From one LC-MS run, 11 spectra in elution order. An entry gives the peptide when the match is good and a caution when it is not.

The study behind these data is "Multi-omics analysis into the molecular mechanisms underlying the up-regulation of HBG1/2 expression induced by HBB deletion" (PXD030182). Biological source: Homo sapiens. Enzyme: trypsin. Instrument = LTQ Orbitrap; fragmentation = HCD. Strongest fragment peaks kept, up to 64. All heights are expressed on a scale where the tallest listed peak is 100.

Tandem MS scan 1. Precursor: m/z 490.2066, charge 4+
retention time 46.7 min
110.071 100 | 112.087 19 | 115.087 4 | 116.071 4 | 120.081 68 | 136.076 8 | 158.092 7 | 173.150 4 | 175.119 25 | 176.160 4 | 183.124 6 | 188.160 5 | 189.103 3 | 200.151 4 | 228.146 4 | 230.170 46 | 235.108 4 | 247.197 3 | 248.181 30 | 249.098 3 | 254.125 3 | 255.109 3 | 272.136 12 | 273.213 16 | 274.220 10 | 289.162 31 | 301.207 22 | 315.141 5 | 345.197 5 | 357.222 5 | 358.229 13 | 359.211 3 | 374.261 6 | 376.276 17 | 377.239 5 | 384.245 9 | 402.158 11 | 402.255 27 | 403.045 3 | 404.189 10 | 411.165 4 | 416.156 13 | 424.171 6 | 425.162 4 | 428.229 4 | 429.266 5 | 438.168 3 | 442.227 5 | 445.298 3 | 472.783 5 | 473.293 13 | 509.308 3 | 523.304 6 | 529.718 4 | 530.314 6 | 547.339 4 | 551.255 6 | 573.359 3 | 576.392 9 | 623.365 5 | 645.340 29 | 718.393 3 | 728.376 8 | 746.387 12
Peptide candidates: none found

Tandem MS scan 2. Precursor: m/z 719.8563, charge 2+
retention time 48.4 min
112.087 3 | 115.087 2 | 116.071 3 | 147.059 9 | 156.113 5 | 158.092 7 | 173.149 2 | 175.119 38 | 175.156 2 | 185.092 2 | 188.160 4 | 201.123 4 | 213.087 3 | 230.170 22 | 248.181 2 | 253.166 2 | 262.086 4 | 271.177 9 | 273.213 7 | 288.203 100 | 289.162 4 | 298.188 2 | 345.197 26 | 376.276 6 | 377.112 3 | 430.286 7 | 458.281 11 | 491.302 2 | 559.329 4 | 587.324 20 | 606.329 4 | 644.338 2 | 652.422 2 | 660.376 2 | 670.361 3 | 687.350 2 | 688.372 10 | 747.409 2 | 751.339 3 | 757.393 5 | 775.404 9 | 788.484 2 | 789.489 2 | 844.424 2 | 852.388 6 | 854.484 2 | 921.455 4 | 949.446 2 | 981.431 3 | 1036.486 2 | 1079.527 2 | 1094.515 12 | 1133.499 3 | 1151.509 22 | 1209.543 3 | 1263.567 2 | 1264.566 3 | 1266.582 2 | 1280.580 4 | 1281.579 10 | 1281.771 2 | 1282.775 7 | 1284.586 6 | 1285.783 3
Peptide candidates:
- [+229.1629]-DLETSC[+71.0371]SDIR	high, 90%
Fragment ions: 175.119 y1 +R | 288.203 y2 +I | 751.339 y6 | 852.388 y7 +T | 981.431 y8 +E | 1094.515 y9 +L | 345.197 b1 +[+229.1629]-D | 458.281 b2 +L | 587.324 b3 +E | 688.372 b4 +T | 775.404 b5 +S | 949.446 b6 +C[+71.0371] | 1036.486 b7 +S | 1151.509 b8 +D | 158.092 y1-NH3 | 271.177 y2-NH3 | 670.361 b4-H2O | 757.393 b5-H2O | 1133.499 b8-H2O | 430.286 a2 | 559.329 a3 | 660.376 a4 | 747.409 a5 | 921.455 a6 | 262.086 internal SC[+71.0371] | 377.112 internal C[+71.0371]SD | 112.087 imm. R-NH3 | 230.170 cleaved tag

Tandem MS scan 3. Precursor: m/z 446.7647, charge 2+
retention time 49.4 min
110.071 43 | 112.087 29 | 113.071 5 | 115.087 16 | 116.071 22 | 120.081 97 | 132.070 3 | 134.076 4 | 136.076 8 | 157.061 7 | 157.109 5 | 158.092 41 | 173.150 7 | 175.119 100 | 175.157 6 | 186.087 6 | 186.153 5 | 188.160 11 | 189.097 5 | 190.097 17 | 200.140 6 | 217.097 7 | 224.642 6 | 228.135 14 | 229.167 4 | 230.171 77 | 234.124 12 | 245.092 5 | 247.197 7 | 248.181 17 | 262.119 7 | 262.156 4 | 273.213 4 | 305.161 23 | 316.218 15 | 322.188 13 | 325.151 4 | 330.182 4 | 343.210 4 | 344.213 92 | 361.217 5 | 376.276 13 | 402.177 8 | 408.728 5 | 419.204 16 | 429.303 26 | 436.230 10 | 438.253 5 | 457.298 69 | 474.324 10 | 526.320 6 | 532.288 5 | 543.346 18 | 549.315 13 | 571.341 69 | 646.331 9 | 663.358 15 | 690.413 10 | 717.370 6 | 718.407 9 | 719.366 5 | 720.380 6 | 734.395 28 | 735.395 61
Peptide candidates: no peptide assigned

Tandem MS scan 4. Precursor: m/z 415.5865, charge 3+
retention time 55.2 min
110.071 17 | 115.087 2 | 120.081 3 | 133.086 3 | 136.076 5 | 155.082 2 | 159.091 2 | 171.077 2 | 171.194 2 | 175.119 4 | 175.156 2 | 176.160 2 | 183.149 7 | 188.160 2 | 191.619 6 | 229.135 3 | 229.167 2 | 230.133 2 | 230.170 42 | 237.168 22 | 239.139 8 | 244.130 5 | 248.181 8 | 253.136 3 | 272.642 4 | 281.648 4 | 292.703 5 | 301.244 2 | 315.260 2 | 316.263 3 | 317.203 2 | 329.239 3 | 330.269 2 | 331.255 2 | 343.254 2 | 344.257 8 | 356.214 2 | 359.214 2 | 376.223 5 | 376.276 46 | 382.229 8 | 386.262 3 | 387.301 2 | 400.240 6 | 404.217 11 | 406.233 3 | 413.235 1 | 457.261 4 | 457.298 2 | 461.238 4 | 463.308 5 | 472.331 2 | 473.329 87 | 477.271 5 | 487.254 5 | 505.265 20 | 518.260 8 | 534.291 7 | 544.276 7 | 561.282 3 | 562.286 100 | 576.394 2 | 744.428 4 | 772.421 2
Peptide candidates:
- [+229.1629]-C[+71.0371]TGPLPK[+229.1629]	high, 90%
Fragment ions: 376.276 y1 +K[+229.1629] | 473.329 y2 +P | 237.168 y2^2+ | 404.217 b1 +[+229.1629]-C[+71.0371] | 505.265 b2 +T | 562.286 b3 +G | 772.421 b5 +PL | 487.254 b2-H2O | 544.276 b3-H2O | 376.223 a1 | 477.271 a2 | 534.291 a3 | 744.428 a5 | 155.082 internal GP | 230.170 cleaved tag

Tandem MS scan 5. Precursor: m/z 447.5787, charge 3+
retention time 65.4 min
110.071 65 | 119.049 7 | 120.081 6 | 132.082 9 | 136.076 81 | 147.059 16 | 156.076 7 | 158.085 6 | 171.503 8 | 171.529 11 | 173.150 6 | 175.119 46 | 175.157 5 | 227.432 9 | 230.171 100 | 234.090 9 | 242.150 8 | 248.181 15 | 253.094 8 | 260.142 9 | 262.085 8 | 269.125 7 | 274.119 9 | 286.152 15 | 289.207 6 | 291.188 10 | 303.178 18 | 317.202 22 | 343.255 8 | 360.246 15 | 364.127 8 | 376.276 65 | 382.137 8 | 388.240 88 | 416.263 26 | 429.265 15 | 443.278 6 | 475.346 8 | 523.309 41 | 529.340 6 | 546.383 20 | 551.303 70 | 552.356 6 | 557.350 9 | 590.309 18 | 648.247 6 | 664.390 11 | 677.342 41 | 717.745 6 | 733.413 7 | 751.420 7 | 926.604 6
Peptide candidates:
- [+229.1629]-SAYLSC[+71.0371]LQR	high, 90%
Fragment ions: 175.119 y1 +R | 303.178 y2 +Q | 416.263 y3 +L | 590.309 y4 +C[+71.0371] | 677.342 y5 +S | 317.202 b1 +[+229.1629]-S | 388.240 b2 +A | 551.303 b3 +Y | 664.390 b4 +L | 751.420 b5 +S | 286.152 y2-NH3 | 733.413 b5-H2O | 289.207 a1 | 360.246 a2 | 523.309 a3 | 234.090 internal SC[+71.0371]-CO | 242.150 internal LQ | 262.085 internal SC[+71.0371] | 136.076 imm. Y | 230.171 cleaved tag

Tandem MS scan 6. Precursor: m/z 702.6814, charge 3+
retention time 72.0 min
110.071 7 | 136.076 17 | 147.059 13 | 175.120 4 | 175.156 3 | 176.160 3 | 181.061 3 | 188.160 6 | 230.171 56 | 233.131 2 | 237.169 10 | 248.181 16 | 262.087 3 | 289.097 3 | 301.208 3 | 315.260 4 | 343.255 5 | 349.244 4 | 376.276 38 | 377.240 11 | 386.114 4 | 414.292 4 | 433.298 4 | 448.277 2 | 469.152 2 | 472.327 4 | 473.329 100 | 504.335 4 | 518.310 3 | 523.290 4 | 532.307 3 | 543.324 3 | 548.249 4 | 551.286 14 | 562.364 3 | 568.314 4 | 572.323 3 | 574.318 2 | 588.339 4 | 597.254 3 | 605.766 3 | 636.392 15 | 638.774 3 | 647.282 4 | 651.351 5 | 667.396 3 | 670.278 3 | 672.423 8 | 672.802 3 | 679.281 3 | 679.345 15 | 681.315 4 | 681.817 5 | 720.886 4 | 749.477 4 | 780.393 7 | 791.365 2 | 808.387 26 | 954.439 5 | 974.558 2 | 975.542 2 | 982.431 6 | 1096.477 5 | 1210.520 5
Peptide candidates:
- [+229.1629]-FC[+71.0371]QEC[+71.0371]NNM[+15.9949]LYPK[+229.1629]	high, 90%
Fragment ions: 376.276 y1 +K[+229.1629] | 473.329 y2 +P | 237.169 y2^2+ | 636.392 y3 +Y | 749.477 y4 +L | 377.240 b1 +[+229.1629]-F | 551.286 b2 +C[+71.0371] | 679.345 b3 +Q | 808.387 b4 +E | 982.431 b5 +C[+71.0371] | 1096.477 b6 +N | 1210.520 b7 +N | 791.365 b4-NH3 | 349.244 a1 | 523.290 a2 | 651.351 a3 | 780.393 a4 | 954.439 a5 | 262.087 internal NM[+15.9949] | 289.097 internal C[+71.0371]N | 136.076 imm. Y | 230.171 cleaved tag

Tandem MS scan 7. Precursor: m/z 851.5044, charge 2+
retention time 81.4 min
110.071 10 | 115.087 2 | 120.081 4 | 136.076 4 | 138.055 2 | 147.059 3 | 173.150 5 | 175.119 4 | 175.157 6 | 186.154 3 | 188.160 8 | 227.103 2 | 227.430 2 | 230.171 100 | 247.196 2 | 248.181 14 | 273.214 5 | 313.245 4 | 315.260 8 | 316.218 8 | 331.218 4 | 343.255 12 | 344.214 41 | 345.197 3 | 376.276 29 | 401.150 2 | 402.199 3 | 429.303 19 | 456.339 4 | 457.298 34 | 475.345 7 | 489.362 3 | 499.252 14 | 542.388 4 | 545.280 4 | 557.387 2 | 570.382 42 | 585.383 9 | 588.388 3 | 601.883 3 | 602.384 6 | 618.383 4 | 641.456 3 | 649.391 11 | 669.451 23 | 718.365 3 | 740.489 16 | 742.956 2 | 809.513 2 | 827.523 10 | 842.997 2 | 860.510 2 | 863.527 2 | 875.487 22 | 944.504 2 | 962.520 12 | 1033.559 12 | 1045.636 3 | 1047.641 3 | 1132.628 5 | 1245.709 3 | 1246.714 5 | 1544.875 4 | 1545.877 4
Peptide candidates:
- [+229.1629]-NILVASPEC[+71.0371]VK[+229.1629]	high, 90%
Fragment ions: 376.276 y1 +K[+229.1629] | 475.345 y2 +V | 649.391 y3 +C[+71.0371] | 875.487 y5 +PE | 962.520 y6 +S | 1033.559 y7 +A | 1132.628 y8 +V | 1245.709 y9 +L | 344.214 b1 +[+229.1629]-N | 457.298 b2 +I | 570.382 b3 +L | 669.451 b4 +V | 740.489 b5 +A | 827.523 b6 +S | 944.504 y6-H2O | 809.513 b6-H2O | 316.218 a1 | 429.303 a2 | 542.388 a3 | 641.456 a4 | 842.997 parent-NH3^2+ | 227.103 internal PE | 401.150 internal PEC[+71.0371] | 230.171 cleaved tag | 1246.714 y9 13C

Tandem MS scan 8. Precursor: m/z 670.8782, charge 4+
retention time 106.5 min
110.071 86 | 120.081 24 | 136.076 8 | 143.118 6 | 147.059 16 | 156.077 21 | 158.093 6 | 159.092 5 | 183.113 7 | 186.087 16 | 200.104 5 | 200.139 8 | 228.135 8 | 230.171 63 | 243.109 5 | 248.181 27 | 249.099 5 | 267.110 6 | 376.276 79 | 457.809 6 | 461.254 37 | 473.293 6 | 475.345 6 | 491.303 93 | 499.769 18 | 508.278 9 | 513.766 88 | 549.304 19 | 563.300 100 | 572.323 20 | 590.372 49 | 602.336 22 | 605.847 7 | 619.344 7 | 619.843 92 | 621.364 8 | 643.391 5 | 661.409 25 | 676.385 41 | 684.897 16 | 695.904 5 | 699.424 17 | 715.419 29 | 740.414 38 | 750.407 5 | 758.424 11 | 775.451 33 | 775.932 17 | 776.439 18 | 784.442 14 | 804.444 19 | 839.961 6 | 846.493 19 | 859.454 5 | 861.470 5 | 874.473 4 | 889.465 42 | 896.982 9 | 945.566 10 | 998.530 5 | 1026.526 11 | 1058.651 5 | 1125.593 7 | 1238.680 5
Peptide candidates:
- [+229.1629]-GSVEIC[+71.0371]HVLLQAGANINAVDK[+229.1629]	high, 90%
Fragment ions: 376.276 y1 +K[+229.1629] | 491.303 y2 +D | 590.372 y3 +V | 661.409 y4 +A | 775.451 y5 +N | 473.293 b3 +[+229.1629]-GSV | 602.336 b4 +E | 715.419 b5 +I | 889.465 b6 +C[+71.0371] | 1026.526 b7 +H | 513.766 b7^2+ | 1125.593 b8 +V | 563.300 b8^2+ | 1238.680 b9 +L | 619.843 b9^2+ | 676.385 b10^2+ +L | 740.414 b11^2+ +Q | 775.932 b12^2+ +A | 804.444 b13^2+ +G | 839.961 b14^2+ +A | 896.982 b15^2+ +N | 758.424 y5-NH3 | 861.470 a6 | 998.530 a7 | 158.093 internal AN-CO | 186.087 internal AN | 200.104 internal QA | 200.139 internal NI-CO | 228.135 internal NI | 243.109 internal GAN | 110.071 imm. H | 230.171 cleaved tag | 776.439 b12^2+ 13C

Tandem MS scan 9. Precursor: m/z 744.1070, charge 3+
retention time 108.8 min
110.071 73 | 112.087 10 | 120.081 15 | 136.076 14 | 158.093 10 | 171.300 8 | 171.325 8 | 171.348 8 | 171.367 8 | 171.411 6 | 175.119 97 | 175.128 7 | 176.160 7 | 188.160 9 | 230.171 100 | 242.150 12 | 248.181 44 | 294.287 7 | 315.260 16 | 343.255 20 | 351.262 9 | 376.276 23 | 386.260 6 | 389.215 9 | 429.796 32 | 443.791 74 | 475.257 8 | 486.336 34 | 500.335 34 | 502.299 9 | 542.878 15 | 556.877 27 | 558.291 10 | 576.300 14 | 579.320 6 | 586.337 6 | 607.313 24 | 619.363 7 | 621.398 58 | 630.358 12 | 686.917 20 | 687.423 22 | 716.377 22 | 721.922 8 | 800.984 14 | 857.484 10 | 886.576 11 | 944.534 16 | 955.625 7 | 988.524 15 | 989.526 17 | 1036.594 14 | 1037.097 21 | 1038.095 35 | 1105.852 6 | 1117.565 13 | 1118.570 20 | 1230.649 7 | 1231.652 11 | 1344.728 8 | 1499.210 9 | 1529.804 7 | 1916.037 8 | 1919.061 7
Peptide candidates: not identified

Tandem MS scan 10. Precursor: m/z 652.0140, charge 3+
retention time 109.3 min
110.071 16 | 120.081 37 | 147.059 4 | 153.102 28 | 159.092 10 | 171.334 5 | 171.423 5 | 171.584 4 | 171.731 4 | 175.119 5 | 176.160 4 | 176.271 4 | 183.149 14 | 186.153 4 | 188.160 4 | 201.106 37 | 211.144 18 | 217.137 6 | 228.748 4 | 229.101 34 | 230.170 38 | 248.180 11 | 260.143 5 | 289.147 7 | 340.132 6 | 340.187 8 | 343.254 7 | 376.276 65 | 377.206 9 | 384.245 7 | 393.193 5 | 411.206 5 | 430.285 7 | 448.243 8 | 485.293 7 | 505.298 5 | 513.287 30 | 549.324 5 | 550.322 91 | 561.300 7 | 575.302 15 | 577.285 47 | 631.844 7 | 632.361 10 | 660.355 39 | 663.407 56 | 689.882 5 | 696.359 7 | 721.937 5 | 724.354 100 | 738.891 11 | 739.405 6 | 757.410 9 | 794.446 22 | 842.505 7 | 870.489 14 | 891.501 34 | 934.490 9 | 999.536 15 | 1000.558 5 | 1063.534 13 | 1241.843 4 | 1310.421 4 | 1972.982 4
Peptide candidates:
- [+229.1629]-M[+15.9949]AEFPLEPMLC[+71.0371]K[+229.1629]	high, 90%
Fragment ions: 376.276 y1 +K[+229.1629] | 550.322 y2 +C[+71.0371] | 663.407 y3 +L | 794.446 y4 +M | 891.501 y5 +P | 377.206 b1 +[+229.1629]-M[+15.9949] | 448.243 b2 +A | 577.285 b3 +E | 724.354 b4 +F | 934.490 b6 +PL | 1063.534 b7 +E | 384.245 b2-CH4SO | 513.287 b3-CH4SO | 660.355 b4-CH4SO | 757.410 b5-CH4SO | 870.489 b6-CH4SO | 999.536 b7-CH4SO | 696.359 a4 | 183.149 internal PL-CO | 201.106 internal PM-CO | 211.144 internal PL | 229.101 internal PM | 340.187 internal PLE | 120.081 imm. F | 230.170 cleaved tag

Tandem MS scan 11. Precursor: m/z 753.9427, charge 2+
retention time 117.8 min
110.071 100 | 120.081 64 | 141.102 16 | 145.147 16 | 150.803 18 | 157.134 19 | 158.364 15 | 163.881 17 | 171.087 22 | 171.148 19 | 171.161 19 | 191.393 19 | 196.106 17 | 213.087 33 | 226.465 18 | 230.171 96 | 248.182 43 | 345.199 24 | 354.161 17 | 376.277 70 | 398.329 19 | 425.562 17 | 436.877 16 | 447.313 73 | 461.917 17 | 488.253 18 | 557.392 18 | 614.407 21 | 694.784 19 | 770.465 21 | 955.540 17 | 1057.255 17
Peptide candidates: no reliable match